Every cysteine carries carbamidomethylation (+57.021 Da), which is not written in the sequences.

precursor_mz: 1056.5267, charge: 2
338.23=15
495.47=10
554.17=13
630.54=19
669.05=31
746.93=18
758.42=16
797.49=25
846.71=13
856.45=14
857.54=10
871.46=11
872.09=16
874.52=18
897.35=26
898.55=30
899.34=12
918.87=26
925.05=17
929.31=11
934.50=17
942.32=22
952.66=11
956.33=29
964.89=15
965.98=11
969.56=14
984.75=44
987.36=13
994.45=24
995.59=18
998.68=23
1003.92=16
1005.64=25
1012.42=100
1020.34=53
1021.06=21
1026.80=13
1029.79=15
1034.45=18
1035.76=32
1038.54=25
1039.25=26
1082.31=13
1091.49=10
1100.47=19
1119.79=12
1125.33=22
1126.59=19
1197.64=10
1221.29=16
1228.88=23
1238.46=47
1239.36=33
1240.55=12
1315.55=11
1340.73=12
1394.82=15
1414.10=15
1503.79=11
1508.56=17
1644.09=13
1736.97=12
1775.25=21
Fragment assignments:
338.23	y(2)
554.17	y(4)
669.05	y(5)
797.49	y(6)
898.55	y(7)
1012.42	y(8)
1125.33	y(9)
1238.46	y(10)
1394.82	y(12)
1508.56	y(13)
874.52	b(8)
987.36	b(9)
1100.47	b(10)
1315.55	b(12)
994.45	y(8)-H2O
758.42	b(7)-NH3
856.45	b(8)-H2O
969.56	b(9)-H2O
1197.64	b(11)-NH3
995.59	y(8)-H2O 13C
1239.36	y(10) 13C
Match: TQFVQNGVLLNTQDTDYR - confident
Calculated monoisotopic mass: 2111.0283 Da
Share of listed intensity explained: 39%
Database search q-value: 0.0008
Taxon: Serendipita vermifera
Order not shown by the fragments: T1-Q5, G7-V8, T15-D16, Y17-R18

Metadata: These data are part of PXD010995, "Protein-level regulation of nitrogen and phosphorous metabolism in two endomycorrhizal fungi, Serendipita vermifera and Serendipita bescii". Species sampled: Serendipita vermifera MAFF 305830. Digestion was done with trypsin. MS2 resolution: low (0.5 m/z tolerance).